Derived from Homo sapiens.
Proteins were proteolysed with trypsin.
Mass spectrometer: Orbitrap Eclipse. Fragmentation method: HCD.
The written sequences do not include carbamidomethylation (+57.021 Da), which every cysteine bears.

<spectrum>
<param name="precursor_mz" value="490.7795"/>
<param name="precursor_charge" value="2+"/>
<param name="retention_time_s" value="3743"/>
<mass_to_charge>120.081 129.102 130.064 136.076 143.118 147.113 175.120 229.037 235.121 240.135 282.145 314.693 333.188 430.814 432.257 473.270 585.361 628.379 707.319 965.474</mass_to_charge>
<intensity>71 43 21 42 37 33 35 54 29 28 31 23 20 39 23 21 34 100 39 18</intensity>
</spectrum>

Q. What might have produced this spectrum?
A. [Gln->pyro-Glu]-QVAAPVVSAR [very high]

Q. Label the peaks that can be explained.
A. 628.38 [y(6)] | 175.12 [y(1)] | 282.15 [b(3)] | 240.14 [int AAP] | 432.26 [y(4)] | 314.69 [y(6)(2+)] | 333.19 [y(3)]

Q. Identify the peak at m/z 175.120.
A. The peak at m/z 175.120 is the ion y(1), which here means the last residue (R), charge 1+.